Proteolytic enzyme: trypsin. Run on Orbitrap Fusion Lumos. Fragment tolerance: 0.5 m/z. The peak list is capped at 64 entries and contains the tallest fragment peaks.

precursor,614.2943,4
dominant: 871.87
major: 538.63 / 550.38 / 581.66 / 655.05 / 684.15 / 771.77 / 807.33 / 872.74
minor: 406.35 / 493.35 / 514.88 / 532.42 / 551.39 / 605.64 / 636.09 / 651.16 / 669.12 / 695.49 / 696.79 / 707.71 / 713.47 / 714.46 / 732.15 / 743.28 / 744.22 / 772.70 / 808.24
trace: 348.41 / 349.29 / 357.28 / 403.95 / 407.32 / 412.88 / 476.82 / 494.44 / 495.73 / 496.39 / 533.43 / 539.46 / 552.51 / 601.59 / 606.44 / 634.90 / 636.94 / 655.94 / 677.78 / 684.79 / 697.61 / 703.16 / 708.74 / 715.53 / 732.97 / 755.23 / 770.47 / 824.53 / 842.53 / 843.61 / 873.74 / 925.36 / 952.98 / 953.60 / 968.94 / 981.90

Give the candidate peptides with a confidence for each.
KYQDEGHDTIILAGAEYGSGSSR
Confidence in the match: 99%

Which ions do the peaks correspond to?
406.35 → y4
407.32 → y4 M+1
493.35 → y5
494.44 → y5 M+1
514.88 → b14+++
550.38 → y6
551.39 → y6 M+1
581.66 → b16+++
636.09 → b17+++
651.16 → b11++
655.05 → b18+++
684.15 → b19+++
695.49 → y7-H2O
707.71 → b12++
713.47 → y7
714.46 → y7 M+1
743.28 → b13++
771.77 → b14++
807.33 → b15++
824.53 → y8-H2O
842.53 → y8
843.61 → y8 M+1
871.87 → b16++

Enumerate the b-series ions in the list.
b11, b12, b13, b14, b15, b16, b17, b18 and b19.